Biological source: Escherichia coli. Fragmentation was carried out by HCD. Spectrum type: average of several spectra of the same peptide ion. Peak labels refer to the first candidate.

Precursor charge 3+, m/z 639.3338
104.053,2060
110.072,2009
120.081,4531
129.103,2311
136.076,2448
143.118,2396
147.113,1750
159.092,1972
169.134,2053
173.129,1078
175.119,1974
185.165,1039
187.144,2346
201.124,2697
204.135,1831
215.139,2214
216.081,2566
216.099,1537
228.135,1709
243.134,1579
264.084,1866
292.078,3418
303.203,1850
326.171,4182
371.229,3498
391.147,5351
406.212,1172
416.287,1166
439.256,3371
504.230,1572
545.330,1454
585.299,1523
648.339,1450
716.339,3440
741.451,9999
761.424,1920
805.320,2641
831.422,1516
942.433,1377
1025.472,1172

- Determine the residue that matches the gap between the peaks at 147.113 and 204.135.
  The spacing of 57.022 matches glycine (G), whose residue mass is 57.021.

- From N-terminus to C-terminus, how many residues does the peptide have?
  It contains 18 residues.

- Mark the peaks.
  104.053: M immonium | 129.103: y(1)-18 | 147.113: y(1) | 173.129: internal TV-28 | 201.124: internal TV | 204.135: y(2) | 215.139: internal EI-28 | 243.134: internal EI | 264.084: a(2) | 292.078: b(2) | 303.203: y(3) | 326.171: internal PVE | 371.229: y(7)^2 | 391.147: b(3) | 416.287: y(4) | 439.256: internal PVEI | 504.230: b(4) | 545.330: y(5) | 741.451: y(7) | 805.320: b(7)

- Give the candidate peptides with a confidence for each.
  C(cam)MVIGEDLGTVPVEIVGK
Match probability: 99%
Not ruled out: none